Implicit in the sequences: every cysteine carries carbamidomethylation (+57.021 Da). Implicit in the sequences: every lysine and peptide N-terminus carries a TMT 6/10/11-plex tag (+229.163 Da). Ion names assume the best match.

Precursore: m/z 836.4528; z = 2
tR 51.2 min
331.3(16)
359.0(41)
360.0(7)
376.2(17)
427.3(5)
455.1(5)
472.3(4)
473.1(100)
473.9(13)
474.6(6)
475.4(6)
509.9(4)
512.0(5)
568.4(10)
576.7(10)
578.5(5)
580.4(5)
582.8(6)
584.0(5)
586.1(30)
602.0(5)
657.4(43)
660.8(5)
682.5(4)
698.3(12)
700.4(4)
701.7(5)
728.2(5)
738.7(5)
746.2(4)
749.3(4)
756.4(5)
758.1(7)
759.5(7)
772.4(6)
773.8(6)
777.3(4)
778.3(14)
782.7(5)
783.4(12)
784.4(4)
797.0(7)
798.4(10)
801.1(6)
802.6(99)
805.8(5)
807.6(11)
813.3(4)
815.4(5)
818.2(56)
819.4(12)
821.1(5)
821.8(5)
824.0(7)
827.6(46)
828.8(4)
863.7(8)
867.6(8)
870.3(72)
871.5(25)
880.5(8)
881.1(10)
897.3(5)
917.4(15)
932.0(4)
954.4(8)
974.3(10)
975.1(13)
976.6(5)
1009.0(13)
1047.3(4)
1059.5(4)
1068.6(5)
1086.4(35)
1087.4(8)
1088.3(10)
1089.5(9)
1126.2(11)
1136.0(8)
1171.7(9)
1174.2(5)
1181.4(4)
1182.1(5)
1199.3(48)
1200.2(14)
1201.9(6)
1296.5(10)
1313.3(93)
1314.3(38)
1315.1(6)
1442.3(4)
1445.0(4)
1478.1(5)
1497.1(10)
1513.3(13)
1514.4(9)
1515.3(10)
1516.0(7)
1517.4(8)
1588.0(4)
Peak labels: 473.1 (y2), 802.6 (y5), 1313.3 (y10), 870.3 (b6), 1199.3 (b9), 827.6 (prec-H2O++), 657.4 (y10++), 359.0 (b1), 1314.3 (y10 iso1), 1086.4 (b8), 586.1 (y3), 871.5 (b6 iso1), 376.2 (y1), 331.3 (a1), 917.4 (y6), 1200.2 (b9 iso1), 473.9 (y2 iso1), 698.3 (b4), 974.3 (y7), 1088.3 (y8), 1296.5 (b10), 1087.4 (b8 iso1), 360.0 (b1 iso1), 455.1 (y2-H2O), 1181.4 (b9-H2O)
Possible sequences: {"EPQNGDSELPK": "99%"}
Chemical formula: C66[13C]8H120N16[15N]2O25 | Calculated monoisotopic mass: 1670.8881 Da | Matched intensity: 60% | Bond coverage: 8 of 10 | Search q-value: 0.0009 | From protein: Heat shock 70 kDa protein 13 (Hspa13, Q8BM72) | Position in protein: 320-330 | Organism: Mus musculus | Order not fixed by the main ion series: P2-Q3, S7-E8

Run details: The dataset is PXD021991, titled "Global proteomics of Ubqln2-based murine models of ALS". The study's record names Homo sapiens and Mus musculus. Recorded for this sample: material: hippocampus; tmt channels: Ubqln2 knockout and wild type littermates mixed; method: TMT10-plex SPS-MS3, Orbitrap Fusion; fraction: 6. Digestion enzyme: trypsin. Ion dissociation was performed by CID. Expect fragment mass errors of up to 0.5 m/z.